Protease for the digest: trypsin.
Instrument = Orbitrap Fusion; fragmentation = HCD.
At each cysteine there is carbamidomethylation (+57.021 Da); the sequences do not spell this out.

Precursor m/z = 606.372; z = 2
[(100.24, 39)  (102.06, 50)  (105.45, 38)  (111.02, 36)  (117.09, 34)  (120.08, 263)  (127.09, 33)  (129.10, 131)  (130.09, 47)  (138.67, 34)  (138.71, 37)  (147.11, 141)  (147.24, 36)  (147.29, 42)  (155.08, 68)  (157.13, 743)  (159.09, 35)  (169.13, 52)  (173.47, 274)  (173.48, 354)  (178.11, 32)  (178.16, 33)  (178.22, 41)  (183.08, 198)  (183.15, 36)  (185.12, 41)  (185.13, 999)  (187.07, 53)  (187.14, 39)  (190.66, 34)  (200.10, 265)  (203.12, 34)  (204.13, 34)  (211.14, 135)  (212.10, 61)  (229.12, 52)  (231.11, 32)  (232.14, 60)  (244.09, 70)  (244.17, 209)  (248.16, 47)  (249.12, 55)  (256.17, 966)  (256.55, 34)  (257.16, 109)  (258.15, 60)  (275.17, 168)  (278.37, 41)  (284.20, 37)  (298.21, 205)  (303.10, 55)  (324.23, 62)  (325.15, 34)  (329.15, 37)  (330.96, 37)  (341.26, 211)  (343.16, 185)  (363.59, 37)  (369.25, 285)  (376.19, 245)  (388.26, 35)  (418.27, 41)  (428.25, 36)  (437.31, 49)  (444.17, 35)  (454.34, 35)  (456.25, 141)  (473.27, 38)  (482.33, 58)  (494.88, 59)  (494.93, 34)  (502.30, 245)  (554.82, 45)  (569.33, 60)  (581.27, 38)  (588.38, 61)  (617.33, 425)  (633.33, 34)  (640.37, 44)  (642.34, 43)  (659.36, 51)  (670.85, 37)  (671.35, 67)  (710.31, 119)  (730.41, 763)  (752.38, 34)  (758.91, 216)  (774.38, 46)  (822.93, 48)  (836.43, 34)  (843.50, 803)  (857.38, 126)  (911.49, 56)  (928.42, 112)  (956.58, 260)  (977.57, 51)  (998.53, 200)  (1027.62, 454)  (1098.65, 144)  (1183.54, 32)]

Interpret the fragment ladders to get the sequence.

Charge 2+ and m/z 606.372 put the neutral mass of the precursor at 1210.729 Da.

We read the y series from the C-terminus, starting from water plus a proton (19.018):
y1 147.11: +128.09 = K
y2 275.17: +128.06 = Q
y3 388.26: +113.09 = L/I
y4 502.30: +114.04 = N
y5 617.33: +115.03 = D
y6 730.41: +113.08 = L/I
y7 843.50: +113.09 = L/I
y8 956.58: +113.08 = L/I
y9 1027.62: +71.04 = A
y10 1098.65: +71.03 = A
Spacing between the final y ion and MH+: 113.09 = L/I

In the b series, reading runs from the N-terminus and begins at a proton (1.007):
b2 185.13: +184.12 = a mass that would fit A + L/I
b3 256.17: +71.04 = A
b4 369.25: +113.08 = L/I
b5 482.33: +113.08 = L/I

Sequence matched: LAALLLDNIQK (theoretical mass 1210.729 Da). Note that the steps do not separate L from I.

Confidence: high
Fragment ions: 129.10 -> y1-H2O | 130.09 -> y1-NH3 | 147.11 -> y1 | 157.13 -> a2 | 185.13 -> b2 | 229.12 -> int. LD | 256.17 -> b3 | 257.16 -> y2-H2O | 258.15 -> y2-NH3 | 275.17 -> y2 | 298.21 -> int. ALL | 341.26 -> a4 | 343.16 -> int. LDN | 369.25 -> b4 | 388.26 -> y3 | 454.34 -> a5 | 456.25 -> int. LLDN | 482.33 -> b5 | 502.30 -> y4 | 617.33 -> y5 | 730.41 -> y6 | 843.50 -> y7 | 956.58 -> y8 | 1027.62 -> y9 | 1098.65 -> y10